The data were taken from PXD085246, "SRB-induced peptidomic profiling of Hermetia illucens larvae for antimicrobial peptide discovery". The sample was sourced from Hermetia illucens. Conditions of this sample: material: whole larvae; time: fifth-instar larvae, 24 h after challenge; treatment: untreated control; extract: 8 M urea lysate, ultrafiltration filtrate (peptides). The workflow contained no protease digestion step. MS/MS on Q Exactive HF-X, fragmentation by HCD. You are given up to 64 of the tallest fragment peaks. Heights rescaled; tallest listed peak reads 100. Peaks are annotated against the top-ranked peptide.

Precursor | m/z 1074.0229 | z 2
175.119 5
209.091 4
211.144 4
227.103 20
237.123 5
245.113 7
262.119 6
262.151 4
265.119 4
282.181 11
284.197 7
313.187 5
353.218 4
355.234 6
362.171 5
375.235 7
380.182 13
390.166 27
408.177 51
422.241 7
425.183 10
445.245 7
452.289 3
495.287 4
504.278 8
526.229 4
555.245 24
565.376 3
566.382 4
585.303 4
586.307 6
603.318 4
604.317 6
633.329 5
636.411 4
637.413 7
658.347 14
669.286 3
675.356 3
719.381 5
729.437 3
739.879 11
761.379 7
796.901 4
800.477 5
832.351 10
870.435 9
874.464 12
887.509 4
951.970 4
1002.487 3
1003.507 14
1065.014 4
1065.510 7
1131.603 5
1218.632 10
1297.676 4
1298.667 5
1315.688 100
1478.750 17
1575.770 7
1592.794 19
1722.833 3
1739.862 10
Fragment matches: y1 (175.12), y2 (262.15), y3 (375.24), y4 (504.28), y6 (761.38), y7 (874.46), y8 (1003.51), y9 (1131.60), y10 (1218.63), y11 (1315.69), y11^2+ (658.35), y12 (1478.75), y12^2+ (739.88), y13 (1592.79), y13^2+ (796.90), y14 (1739.86), y14^2+ (870.44), y15^2+ (951.97), y16^2+ (1002.49), b2 (245.11), b3 (408.18), b4 (555.25), b5 (669.29), b6 (832.35), y11-H2O (1297.68), y11-NH3 (1298.67), y13-NH3 (1575.77), y14-NH3 (1722.83), b2-H2O (227.10), b3-H2O (390.17), a3 (380.18), p-H2O^2+ (1065.01), p-NH3^2+ (1065.51), TY-CO internal (237.12), FN internal (262.12), TY internal (265.12), PSK internal (313.19), YFN internal (425.18), TYFN internal (526.23)
Peptide call: (ac)-TTYFNYPSKELQEELSR 0.99
Modifications: acetylation on the N-terminus
Chemical formula: C96H143N23O33
Explained intensity: 80%
Cleavages seen: 15 of 16
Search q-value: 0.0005
Source protein: Fructose-bisphosphate aldolase (HERILL_LOCUS15034, A0A7R8V4G4)
Measured neutral mass: 2146.031 Da
Stretches of unproven order: Q12-E13